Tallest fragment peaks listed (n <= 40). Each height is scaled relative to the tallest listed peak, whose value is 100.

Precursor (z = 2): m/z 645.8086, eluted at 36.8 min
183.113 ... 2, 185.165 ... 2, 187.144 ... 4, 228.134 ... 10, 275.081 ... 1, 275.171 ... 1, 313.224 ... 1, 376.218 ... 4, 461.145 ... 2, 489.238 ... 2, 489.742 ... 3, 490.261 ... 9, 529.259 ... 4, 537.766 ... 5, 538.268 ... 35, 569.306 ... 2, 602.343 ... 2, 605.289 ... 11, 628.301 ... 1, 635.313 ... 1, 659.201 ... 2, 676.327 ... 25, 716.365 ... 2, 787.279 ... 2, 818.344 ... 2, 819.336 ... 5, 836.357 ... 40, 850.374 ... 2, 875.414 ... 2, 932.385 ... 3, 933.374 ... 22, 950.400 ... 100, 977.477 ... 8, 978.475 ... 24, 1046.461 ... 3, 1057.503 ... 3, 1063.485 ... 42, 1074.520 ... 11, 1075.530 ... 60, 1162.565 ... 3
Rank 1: GAVINC(+57.02)ADNTGAK
Certainty: 0.99
Formula: C51H87N17O20S | Calculated monoisotopic mass: 1289.6034 Da | Cleavages seen: 8 of 12 | Protein match: Large ribosomal subunit protein uL14 (RPL23, P62829) | Residues: 23-35 | Measured neutral mass: 1289.603 Da | Order not shown by the fragments: G1-V3, G11-K13
Annotation: y3 (275.171); y4 (376.218); y5 (490.261); y6 (605.289); y7 (676.327); y8 (836.357); y9 (950.400); y10 (1063.485); b3 (228.134); y8-H2O (818.344); y8-NH3 (819.336); y9-H2O (932.385); y9-NH3 (933.374); y10-NH3 (1046.461); internal NC(+57.02) (275.081); internal NC(+57.02)AD (461.145)

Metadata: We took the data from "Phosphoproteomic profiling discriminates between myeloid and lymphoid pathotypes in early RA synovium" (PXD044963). This sample is of Homo sapiens origin. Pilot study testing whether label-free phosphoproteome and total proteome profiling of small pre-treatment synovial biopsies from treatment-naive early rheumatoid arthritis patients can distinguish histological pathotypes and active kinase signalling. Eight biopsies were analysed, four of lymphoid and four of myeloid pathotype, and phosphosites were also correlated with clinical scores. Sample details: material: synovial tissue biopsy; clinical group: rheumatoid arthritis, lymphoid pathotype; treatment: none (treatment-naive); extract: total proteome. Peptides were produced with trypsin as the protease. The instrument used was Q Exactive.